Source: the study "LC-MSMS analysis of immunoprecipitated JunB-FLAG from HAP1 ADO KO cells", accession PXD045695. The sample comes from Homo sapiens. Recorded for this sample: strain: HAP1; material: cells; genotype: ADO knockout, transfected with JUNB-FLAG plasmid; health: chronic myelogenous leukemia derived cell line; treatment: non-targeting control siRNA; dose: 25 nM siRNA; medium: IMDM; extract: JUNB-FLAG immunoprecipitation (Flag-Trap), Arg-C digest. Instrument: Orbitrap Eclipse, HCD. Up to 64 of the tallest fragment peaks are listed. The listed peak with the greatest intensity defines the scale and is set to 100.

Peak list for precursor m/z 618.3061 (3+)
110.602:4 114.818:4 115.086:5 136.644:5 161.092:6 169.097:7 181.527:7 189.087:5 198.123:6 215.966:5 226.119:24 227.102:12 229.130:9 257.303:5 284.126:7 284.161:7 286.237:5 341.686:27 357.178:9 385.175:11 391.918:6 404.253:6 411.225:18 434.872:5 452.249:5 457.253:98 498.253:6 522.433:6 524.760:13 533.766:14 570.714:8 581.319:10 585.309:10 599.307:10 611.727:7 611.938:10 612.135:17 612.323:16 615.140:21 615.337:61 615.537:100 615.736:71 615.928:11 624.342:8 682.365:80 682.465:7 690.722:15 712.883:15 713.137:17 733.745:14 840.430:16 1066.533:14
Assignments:
457.253  y5
229.130  y5²⁺
585.309  y6 +Q
682.365  y7 +P
341.686  y7²⁺
840.430  y9 +GT
1066.533  y11 +PE
533.766  y11²⁺
189.087  b2 +TS
357.178  b4 +PA
599.307  b6 +IE
524.760  y11-H2O²⁺
452.249  b5-H2O
161.092  a2
226.119  int. PAG
284.126  int. PEG
385.175  int. TPEG
411.225  int. PAIE
ID: TSPAIESTPEGTPQPAGGR (prob. 0.90)
PTMs: none; Precursor mass error: +0.1 ppm; Bond coverage: 8 of 18; From protein: Inositol polyphosphate multikinase (IPMK, Q8NFU5); Precursor neutral mass: 1851.896 Da